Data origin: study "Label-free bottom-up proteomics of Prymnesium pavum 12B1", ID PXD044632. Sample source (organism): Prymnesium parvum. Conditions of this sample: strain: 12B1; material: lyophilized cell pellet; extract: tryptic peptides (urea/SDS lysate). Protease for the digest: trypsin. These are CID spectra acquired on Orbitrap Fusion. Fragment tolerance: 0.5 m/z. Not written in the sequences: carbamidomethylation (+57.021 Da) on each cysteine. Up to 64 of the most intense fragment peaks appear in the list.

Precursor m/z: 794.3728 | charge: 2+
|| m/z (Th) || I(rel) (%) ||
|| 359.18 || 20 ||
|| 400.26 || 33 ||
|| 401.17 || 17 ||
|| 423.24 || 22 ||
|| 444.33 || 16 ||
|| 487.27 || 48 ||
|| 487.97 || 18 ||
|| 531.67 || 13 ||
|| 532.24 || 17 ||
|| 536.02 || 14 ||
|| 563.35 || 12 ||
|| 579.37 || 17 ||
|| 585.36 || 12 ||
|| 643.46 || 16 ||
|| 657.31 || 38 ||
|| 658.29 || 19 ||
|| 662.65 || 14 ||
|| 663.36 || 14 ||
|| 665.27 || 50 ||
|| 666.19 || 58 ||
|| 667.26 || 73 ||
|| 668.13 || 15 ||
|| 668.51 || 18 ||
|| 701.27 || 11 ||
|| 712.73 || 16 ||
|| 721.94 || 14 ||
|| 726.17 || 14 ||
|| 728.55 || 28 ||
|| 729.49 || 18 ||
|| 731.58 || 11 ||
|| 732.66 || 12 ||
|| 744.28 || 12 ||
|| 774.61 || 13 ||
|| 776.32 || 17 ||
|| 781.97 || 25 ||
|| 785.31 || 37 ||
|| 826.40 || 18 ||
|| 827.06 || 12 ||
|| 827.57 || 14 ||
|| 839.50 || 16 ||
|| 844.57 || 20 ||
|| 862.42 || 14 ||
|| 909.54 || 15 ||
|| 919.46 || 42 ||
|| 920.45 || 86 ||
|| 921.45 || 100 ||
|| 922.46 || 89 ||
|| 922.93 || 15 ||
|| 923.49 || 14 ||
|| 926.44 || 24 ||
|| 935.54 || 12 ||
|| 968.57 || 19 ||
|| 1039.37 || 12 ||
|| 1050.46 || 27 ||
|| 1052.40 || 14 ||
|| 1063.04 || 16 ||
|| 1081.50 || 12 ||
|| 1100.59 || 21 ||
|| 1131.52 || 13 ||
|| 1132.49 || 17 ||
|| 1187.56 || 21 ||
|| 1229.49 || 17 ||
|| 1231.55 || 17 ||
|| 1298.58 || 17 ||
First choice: GGTFGELSLM[+15.9949]YGSPR, good, 90%
Modifications: oxidation on M10; Theoretical neutral mass: 1586.7399 Da; Precursor mass error: -5.6 ppm; Share of listed intensity explained: 12%; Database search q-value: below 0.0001; Protein: cGMP-dependent protein kinase (AB1Y20_009319, A0AB34K408); Residues: 160-174; Protein's organism: Prymnesium parvum; Observed mass: 1586.731 Da; Stretches of unproven order: G1-E6, Y11-G12, S13-R15
Fragment ions:
  359.18 y3+
  579.37 y5+
  726.17 y6+
  785.31 prec-H2O++
  839.50 y7+
  862.42 b9+
  926.44 y8+
  1039.37 y9+
  1229.49 b12+
  1298.58 b13-H2O+